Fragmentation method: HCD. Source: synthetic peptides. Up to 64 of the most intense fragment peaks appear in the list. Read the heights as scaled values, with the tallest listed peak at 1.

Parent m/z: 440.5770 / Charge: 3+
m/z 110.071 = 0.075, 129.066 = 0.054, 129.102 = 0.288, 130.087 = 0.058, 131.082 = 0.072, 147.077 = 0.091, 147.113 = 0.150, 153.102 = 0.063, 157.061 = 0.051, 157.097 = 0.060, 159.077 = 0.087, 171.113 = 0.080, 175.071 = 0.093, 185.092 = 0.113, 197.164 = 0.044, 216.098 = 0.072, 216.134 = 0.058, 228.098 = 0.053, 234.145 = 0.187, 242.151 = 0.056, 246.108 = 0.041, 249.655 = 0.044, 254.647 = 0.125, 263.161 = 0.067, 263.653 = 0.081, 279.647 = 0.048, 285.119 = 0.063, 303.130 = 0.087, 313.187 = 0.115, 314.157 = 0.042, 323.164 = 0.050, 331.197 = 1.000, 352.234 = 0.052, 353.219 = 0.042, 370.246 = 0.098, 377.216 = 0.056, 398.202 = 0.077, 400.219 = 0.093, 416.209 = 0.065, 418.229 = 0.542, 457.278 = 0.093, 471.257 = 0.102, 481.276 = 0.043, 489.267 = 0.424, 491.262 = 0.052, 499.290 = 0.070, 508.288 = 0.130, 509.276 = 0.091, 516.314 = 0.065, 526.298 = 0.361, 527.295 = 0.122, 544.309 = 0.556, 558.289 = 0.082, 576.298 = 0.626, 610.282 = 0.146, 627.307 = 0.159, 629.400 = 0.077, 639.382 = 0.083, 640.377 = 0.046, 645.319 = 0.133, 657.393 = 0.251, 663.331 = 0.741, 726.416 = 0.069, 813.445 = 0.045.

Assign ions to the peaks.
147.113 is y1 +K | 234.145 is y2 +S | 331.197 is y3 +P | 418.229 is y4 +S | 489.267 is y5 +A | 576.298 is y6 +S | 663.331 is y7 +S | 370.246 is b3 +KIQ | 457.278 is b4 +S | 544.309 is b5 +S | 657.393 is b6 +L | 129.102 is y1-18 | 130.087 is y1-17 | 216.134 is y2-18 | 313.187 is y3-18 | 157.097 is y3-18^2 | 400.219 is y4-18 | 471.257 is y5-18 | 558.289 is y6-18 | 279.647 is y6-18^2 | 645.319 is y7-18 | 323.164 is y7-18^2 | 352.234 is b3-18 | 353.219 is b3-17 | 526.298 is b5-18 | 263.653 is b5-18^2 | 639.382 is b6-18 | 726.416 is b7-18 | 813.445 is b8-18 | 516.314 is a5 | 629.400 is a6 | 131.082 is SA-28 internal | 147.077 is SS-28 internal | 157.061 is SS-18 internal | 159.077 is SA internal | 175.071 is SS internal | 185.092 is SP internal | 216.098 is QS internal | 228.098 is SSA-18 internal | 242.151 is IQ internal | 246.108 is SSA internal | 285.119 is QSS-18 internal | 303.130 is QSS internal

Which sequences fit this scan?
1. KIQSSLSSASPSK - 99%